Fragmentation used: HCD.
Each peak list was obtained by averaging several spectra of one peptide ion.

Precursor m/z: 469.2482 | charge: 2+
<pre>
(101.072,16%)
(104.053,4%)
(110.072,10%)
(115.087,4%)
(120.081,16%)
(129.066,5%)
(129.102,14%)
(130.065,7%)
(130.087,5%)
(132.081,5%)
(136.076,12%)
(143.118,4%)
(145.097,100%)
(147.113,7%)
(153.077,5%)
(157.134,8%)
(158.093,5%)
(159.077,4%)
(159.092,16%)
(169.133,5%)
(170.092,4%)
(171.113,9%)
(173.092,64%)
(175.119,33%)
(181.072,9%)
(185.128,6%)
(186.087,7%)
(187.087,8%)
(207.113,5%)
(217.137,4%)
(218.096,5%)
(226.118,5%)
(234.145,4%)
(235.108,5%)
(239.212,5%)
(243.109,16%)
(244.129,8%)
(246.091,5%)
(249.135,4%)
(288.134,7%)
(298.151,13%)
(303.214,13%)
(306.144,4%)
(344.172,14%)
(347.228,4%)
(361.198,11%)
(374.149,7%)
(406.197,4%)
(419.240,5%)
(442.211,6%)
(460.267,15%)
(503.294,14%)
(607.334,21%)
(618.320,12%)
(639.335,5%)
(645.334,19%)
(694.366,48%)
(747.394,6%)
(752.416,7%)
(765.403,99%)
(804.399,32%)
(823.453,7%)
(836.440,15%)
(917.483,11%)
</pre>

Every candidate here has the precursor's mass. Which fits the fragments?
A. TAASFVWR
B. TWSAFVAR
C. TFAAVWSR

Option A: TAASFVWR.

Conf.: almost certain
Identified fragments:
175.119	y1
361.198	y2
460.267	y3
607.334	y4
694.366	y5
765.403	y6
836.440	y7
173.092	b2
244.129	b3
158.093	y1-NH3
344.172	y2-NH3
747.394	y6-H2O
226.118	b3-H2O
145.097	a2
159.077	internal AS
207.113	internal SF-CO
235.108	internal SF
288.134	internal ASF-H2O
306.144	internal ASF
120.081	F immonium
159.092	W immonium